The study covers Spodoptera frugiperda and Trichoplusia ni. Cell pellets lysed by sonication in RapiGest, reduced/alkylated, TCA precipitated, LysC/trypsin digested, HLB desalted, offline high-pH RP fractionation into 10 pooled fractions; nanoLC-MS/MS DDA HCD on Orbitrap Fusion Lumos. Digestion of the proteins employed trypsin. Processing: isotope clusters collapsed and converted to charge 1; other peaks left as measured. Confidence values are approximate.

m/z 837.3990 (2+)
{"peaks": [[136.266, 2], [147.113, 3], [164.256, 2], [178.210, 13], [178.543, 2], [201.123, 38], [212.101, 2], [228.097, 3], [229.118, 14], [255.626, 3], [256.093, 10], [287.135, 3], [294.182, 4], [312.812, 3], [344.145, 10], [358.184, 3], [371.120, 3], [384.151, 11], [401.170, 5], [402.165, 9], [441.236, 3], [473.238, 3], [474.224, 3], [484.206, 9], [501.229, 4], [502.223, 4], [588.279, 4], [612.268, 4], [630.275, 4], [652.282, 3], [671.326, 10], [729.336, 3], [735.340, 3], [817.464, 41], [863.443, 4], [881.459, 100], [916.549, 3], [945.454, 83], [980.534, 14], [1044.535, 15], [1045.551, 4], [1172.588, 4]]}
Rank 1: DIDGTQVPIM(ox)M(ox)FFK
Chance of being right: 99%
Matched intensity: 75%; Backbone bonds with an ion: 9 of 13; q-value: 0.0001
Peaks accounted for: 147.113 [y1] | 294.182 [y2] | 588.279 [y4] | 945.454 [y7] | 473.238 [y7++] | 1044.535 [y8] | 1172.588 [y9] | 229.118 [b2] | 344.145 [b3] | 401.170 [b4] | 502.223 [b5] | 630.275 [b6] | 729.336 [b7] | 671.326 [y5-CH4SO] | 881.459 [y7-CH4SO] | 441.236 [y7-CH4SO++] | 980.534 [y8-CH4SO] | 484.206 [b5-H2O] | 612.268 [b6-H2O] | 201.123 [a2] | 287.135 [internal GTQ] | 402.165 [internal DGTQ] | 652.282 [internal PIM(ox)M(ox)F]